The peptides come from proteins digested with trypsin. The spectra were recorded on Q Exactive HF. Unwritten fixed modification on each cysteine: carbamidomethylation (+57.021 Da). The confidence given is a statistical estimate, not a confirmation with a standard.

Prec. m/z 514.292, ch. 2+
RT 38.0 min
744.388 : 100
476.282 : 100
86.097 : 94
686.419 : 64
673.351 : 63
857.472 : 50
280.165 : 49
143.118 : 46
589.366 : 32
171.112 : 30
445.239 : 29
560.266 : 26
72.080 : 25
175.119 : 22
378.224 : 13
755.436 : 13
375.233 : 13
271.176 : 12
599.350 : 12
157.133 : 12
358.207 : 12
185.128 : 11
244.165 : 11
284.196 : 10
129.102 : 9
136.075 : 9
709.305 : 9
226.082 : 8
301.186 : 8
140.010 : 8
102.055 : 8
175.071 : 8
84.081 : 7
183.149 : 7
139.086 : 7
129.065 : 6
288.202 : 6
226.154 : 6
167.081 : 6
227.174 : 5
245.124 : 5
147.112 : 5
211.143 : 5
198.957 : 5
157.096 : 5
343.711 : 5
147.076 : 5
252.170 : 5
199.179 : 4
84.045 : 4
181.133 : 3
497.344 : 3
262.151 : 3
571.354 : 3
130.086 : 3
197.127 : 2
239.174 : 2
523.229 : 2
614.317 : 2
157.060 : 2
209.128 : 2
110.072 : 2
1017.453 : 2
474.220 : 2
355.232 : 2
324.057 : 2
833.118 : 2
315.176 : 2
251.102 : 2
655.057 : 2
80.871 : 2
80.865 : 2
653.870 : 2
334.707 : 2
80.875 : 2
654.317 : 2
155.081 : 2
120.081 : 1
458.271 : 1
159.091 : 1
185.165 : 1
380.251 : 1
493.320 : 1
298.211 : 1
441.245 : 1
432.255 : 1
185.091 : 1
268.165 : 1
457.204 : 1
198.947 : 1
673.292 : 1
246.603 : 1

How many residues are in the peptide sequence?
Its length is 11 residues.

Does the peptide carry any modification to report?
None.

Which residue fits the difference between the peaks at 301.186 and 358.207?
The separation is 57.021, consistent with glycine (G) at residue mass 57.021.

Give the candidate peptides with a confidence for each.
1. AVIALDSGGPK - confident, 99%

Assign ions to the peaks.
72.080 -> immonium V, 84.081 -> immonium K-17, 86.097 -> immonium L/I, 129.102 -> y1-18, 130.086 -> y1-17, 143.118 -> a2, 147.112 -> y1, 155.081 -> int GP, 157.133 -> int IA-28, 171.112 -> b2, 185.128 -> int IA, 226.154 -> y2-18, 244.165 -> y2, 284.196 -> b3, 298.211 -> int IAL, 301.186 -> y3, 355.232 -> b4, 358.207 -> y4, 445.239 -> y5, 560.266 -> y6, 673.351 -> y7, 744.388 -> y8, 857.472 -> y9

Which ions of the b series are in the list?
b2, b3 and b4.